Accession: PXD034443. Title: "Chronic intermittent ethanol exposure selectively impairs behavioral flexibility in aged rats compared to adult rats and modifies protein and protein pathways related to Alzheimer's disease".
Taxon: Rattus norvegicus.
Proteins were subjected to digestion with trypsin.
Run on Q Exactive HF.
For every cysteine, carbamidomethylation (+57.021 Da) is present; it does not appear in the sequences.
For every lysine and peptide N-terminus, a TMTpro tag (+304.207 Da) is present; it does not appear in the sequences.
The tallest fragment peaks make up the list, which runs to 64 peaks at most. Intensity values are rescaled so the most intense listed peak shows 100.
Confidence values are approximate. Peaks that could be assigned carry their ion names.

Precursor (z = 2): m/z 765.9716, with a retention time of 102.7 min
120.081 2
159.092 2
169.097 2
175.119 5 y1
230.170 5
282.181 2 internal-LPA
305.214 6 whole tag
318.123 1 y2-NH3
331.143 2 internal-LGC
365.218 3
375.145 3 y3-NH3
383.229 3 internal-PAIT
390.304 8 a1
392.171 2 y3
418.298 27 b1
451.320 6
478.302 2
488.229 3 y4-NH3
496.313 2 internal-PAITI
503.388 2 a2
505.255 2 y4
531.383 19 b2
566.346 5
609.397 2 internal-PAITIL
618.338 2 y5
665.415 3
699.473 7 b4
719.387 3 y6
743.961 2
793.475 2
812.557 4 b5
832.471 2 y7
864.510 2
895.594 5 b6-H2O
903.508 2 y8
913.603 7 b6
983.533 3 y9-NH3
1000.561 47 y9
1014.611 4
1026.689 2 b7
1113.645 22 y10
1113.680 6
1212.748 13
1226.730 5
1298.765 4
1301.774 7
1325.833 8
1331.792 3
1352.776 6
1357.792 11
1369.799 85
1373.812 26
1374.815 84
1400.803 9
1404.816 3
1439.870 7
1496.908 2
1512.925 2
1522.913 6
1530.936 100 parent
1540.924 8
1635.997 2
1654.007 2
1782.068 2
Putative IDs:
#1 LLPAITILGCR (high, 99%)
Modifications: only the fixed ones | Formula: C63[13C]7H124N16[15N]2O17S | Monoisotopic mass: 1529.9288 Da | Error: -0.1 ppm | Intensity explained: 47% | Backbone bonds with an ion: 9 of 10 | Protein match: Mannose-1-phosphate guanylyltransferase regulatory subunit alpha (Gmppa, Q5XIC1) | Residues: 380-390 | Species: Rattus norvegicus | Residues the ladder does not order: G9-C10